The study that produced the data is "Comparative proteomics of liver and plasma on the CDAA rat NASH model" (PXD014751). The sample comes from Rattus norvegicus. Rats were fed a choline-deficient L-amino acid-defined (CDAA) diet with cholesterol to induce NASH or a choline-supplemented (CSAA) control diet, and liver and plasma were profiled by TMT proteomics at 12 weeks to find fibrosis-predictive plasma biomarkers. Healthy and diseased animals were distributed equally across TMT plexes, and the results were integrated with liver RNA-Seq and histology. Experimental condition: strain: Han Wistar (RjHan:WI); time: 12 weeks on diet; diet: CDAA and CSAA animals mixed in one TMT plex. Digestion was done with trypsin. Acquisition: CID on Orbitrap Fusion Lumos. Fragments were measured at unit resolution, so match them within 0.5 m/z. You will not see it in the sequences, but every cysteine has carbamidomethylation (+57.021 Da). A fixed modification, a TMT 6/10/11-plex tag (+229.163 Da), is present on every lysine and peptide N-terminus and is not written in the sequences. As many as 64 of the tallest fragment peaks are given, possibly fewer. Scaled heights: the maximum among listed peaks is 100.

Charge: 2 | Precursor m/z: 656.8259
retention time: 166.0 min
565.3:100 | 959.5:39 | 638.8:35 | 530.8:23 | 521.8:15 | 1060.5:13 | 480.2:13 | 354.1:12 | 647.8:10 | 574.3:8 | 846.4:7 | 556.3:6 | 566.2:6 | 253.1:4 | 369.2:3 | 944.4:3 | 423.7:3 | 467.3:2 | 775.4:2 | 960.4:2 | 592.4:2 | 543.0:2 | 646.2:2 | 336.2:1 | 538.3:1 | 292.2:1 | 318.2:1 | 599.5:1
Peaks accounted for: b_7 959.5, b_8 1060.5, y_3 354.1, p-H2O²⁺ 647.8, b_6 846.4, y_2 253.1, y_4 467.3, b_5 775.4, b_7 13C 960.4
Best match: SEAEEAITSF (near certain, 99%)
Modified residues: only the fixed ones
Elemental formula: C54[13C]4H90N11[15N]O22
Calculated mass: 1311.6397 Da
Mass error: -1.9 ppm
Explained intensity: 29%
Backbone bonds with an ion: 4 of 9
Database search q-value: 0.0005
Species: Rattus norvegicus
Precursor neutral mass: 1311.637 Da
Peptide ends: one end was not made by the enzyme